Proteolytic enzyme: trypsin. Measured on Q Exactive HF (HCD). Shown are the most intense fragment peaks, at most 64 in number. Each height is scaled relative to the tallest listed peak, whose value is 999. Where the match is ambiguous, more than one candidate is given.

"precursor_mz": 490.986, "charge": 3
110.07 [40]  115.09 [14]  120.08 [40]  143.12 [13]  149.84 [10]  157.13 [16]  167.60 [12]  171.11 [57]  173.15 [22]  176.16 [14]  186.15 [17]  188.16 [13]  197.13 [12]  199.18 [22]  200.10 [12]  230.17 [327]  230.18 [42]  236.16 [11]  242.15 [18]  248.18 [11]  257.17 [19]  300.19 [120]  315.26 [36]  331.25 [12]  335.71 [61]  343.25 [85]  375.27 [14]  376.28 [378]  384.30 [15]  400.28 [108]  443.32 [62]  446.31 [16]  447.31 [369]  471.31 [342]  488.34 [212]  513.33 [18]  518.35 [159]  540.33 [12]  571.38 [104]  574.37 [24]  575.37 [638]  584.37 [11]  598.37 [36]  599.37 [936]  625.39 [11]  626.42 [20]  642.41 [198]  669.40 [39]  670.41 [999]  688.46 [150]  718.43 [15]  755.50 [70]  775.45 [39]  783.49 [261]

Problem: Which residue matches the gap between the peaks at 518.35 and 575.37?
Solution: For a gap of 57.02, the match is glycine (G), with residue mass 57.02.

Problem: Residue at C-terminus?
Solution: Lysine, i.e. K.

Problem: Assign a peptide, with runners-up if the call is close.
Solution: [+229.1629]-LGAQALLGAAK[+229.1629] 0.99

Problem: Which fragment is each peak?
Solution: 670.41 b5, 599.37 b4, 575.37 y4, 376.28 y1, 447.31 y2, 471.31 b3, 230.17 tag ion, 783.49 b6, 642.41 a5, 518.35 y3, 688.46 y5, 400.28 b2, 571.38 a4, 343.25 b1, 755.50 a6, 443.32 a3, 171.11 int LG, 315.26 a1, 242.15 int LGA, 143.12 int LG-CO, 200.10 int AQ

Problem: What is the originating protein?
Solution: Pyrroline-5-carboxylate reductase 1, mitochondrial (PYCR1, P32322), residues 205 to 215 (other genes whose proteins hold it: 1).